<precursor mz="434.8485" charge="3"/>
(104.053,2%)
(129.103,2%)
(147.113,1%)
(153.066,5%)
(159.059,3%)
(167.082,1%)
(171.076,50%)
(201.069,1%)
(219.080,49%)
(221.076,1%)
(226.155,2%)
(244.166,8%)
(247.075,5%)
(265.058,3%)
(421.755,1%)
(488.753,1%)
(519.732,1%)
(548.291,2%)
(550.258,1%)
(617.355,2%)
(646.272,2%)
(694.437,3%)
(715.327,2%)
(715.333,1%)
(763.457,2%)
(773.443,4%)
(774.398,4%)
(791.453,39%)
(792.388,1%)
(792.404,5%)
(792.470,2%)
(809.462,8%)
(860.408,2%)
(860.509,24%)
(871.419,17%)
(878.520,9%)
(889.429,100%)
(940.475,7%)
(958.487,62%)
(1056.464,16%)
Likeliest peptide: DMPS(ph)PKRS(ph)PK (90%)
Calculated monoisotopic mass: 1301.5240 Da
Intensity explained: 34%
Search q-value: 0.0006
Neutral mass: 1301.524 Da
Residues the ladder does not order: D1-M2, P3-S8
Ion assignments:
y1: 147.113
y2: 244.166
y8: 1056.464
b2: 247.075
y1-H2O: 129.103
y2-H2O: 226.155
y6-H3PO4: 694.437
y6-H2O: 774.398
y8-H3PO4: 958.487
y8-H2O²⁺: 519.732
a2: 219.080
imm(M): 104.053

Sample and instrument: The sample was taken from Exaiptasia diaphana. Phosphoproteomics of the sea anemone Aiptasia comparing aposymbiotic (symbiont-free) and symbiotic anemones. Conditions of this sample: material: whole anemones; extract: TiO2 phosphopeptide enrichment after high pH fractionation. Digest: trypsin. Processing: isotope clusters collapsed and converted to charge 1; other peaks left as measured.